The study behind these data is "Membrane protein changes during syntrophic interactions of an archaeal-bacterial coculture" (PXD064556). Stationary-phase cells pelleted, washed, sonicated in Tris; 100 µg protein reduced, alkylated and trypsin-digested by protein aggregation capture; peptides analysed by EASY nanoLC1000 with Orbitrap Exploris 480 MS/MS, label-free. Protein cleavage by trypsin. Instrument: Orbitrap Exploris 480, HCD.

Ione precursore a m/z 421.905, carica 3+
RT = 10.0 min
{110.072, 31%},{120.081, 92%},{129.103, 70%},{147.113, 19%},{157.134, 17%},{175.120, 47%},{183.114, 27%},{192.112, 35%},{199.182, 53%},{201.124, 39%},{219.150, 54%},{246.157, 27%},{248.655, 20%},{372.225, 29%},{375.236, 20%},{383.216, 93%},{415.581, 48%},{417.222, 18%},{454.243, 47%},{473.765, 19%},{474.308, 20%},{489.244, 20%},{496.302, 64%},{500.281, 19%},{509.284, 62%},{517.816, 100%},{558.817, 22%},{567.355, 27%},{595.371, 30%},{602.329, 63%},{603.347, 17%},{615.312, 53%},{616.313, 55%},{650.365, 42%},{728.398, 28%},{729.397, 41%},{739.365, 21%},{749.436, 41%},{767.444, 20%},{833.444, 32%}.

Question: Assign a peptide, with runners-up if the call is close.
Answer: FVALGEKDKEK - confident, 99%

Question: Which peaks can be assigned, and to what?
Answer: 120.08 -> F immonium; 129.10 -> y1-H2O; 509.28 -> y9++; 219.15 -> a2; 833.44 -> y7; 372.23 -> internal KDK; 728.40 -> b7-NH3; 558.82 -> y10++; 473.77 -> y8++; 500.28 -> y9-H2O++; 147.11 -> y1; 417.22 -> y7++

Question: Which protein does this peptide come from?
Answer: TPR domain protein (DVU_2896, Q727F9, Nitratidesulfovibrio vulgaris), residues 964 to 974.

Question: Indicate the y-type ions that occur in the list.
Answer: y1, y7, y8, y9 and y10.